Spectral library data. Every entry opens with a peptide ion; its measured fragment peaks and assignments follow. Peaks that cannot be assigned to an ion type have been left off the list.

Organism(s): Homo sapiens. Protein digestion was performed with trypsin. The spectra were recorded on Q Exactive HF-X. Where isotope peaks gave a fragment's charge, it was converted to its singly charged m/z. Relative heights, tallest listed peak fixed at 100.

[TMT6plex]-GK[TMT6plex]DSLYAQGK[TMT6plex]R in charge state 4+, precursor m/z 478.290
101.071 7 imm Q
112.087 8 imm R-NH3
136.076 54 imm Y
158.092 8 y1-NH3
175.119 34 y1
230.170 100 whole tag
572.370 11 y3-NH3
616.453 4 a2
700.430 5 y4-NH3
759.475 54 b3
771.466 5 y5-NH3
788.493 7 y5
846.508 39 b4
931.597 46 a5
951.554 8 y6
959.592 29 b5
1094.661 14 a6
1122.655 22 b6
1151.673 15 y8
1193.699 5 b7
How sure: almost certain